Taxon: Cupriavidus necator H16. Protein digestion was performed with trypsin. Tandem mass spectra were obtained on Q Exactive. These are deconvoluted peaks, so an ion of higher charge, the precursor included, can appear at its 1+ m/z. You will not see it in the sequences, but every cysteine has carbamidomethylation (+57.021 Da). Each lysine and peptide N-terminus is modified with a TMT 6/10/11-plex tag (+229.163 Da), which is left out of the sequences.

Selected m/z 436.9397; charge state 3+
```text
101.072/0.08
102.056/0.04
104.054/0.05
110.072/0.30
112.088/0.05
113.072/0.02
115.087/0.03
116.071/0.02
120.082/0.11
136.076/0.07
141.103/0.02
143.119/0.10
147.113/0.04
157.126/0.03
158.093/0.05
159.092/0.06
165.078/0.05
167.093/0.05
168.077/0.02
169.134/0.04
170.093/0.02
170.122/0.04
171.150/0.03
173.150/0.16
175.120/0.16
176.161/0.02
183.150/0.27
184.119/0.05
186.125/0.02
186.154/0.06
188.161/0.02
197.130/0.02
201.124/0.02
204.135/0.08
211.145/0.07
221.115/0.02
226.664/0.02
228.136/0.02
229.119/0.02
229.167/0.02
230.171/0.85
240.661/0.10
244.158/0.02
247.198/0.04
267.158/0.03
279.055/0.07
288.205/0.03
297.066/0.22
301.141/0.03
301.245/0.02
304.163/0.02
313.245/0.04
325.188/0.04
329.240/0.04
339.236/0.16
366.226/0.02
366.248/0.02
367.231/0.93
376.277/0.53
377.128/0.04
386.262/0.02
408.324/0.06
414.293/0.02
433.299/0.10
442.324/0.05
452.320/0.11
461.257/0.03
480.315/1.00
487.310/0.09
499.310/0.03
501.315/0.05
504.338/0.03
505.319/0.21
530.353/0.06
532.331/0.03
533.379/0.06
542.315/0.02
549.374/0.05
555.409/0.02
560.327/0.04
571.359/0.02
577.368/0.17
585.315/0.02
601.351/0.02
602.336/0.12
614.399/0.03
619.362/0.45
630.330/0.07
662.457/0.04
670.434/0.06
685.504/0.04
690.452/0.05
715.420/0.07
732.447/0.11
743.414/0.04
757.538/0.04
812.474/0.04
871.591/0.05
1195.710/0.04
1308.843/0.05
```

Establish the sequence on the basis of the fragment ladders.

For the precursor at m/z 436.9397 in charge state 3+, the neutral mass is 1307.797 Da.

y ions, from the C-terminus, starting at water plus a proton (19.018):
y1 376.277: +357.259 = K(+229.16)
y2 505.319: +129.042 = E
y3 619.362: +114.043 = N
y4 732.447: +113.085 = L/I
Taking the last y ion from MH+ leaves 576.36 = a gap, not read here

In the b series, reading runs from the N-terminus and begins at a proton (1.007):
b1 367.231: +366.224 = H with the terminal +229.16
b2 480.315: +113.084 = L/I
b3 577.368: +97.053 = P
b4 690.452: +113.084 = L/I
Taking water and the last b ion from MH+ leaves 600.34 = a gap, not read here

Peptide match HLPLNEK; calc. mass 1307.797 Da. Telling L from I takes more than these masses.

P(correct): 99%
Annotation:
102.056: imm. E
110.072: imm. H
183.150: LP-CO internal
184.119: b1²⁺
211.145: LP internal
228.136: LN internal
230.171: tag ion
240.661: b2²⁺
244.158: y2-H2O²⁺
325.188: PLN internal
339.236: a1
367.231: b1
376.277: y1
452.320: a2
480.315: b2
487.310: y2-H2O
505.319: y2
549.374: a3
577.368: b3
601.351: y3-H2O
602.336: y3-NH3
619.362: y3
662.457: a4
690.452: b4
715.420: y4-NH3
732.447: y4
812.474: y5-NH3